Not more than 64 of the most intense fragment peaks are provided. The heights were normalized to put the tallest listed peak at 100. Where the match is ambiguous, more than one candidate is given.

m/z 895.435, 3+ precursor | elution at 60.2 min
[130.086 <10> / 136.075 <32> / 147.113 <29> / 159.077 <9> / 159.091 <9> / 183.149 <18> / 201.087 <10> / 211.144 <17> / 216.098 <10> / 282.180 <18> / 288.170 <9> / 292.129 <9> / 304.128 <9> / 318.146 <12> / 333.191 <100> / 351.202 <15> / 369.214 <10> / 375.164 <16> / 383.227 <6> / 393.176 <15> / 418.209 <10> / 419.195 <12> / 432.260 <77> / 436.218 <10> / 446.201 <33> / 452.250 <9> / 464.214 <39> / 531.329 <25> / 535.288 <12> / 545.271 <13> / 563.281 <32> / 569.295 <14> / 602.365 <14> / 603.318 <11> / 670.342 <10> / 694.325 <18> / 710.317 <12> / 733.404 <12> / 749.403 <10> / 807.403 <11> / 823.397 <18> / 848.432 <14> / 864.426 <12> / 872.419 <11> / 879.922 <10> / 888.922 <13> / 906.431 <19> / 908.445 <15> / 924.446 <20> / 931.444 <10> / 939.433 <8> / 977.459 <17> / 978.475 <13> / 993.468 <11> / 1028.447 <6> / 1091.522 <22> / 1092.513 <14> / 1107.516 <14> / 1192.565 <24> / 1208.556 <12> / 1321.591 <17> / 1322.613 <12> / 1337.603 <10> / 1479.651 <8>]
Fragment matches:
y1 +K: 147.113
y2 +W: 333.191
y3 +V: 432.260
y4 +V: 531.329
y5 +A: 602.365
y6 +M: 733.404
y7 +D: 848.432
y9 +NE: 1091.522
y10 +T: 1192.565
y17^2: 931.444
b3 +AGY: 292.129
b4 +T: 393.176
b5 +A: 464.214
b6 +V: 563.281
b7 +M(ox): 710.317
b8 +I: 823.397
b9 +T: 924.446
y1-NH3: 130.086
y16-NH3^2: 872.419
b4-H2O: 375.164
b5-H2O: 446.201
b6-H2O: 545.271
b9-H2O: 906.431
a5: 436.218
a6: 535.288
int AS: 159.077
int PL-CO: 183.149
int AE: 201.087
int PL: 211.144
int TN: 216.098
int PLA: 282.180
int AVM(ox): 318.146
int PLAS: 369.214
int TPLA: 383.227
int TAVM(ox): 419.195
int PLASAE: 569.295
immonium Y: 136.075
immonium W: 159.091
Suggested sequence: AGYTAVM(ox)ITPLASAETNEDMAVVWK, probability 80%; AGYTAVMITPLASAETNEDM(ox)AVVWK, probability 15%
Protein match: KN motif and ankyrin repeat domain-containing protein 4 (KANK4, Q5T7N3); Species: Homo sapiens; Observed mass: 2683.283 Da

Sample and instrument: The sample was obtained from Homo sapiens. Enzymatic digestion was performed using trypsin. Fragmented using HCD.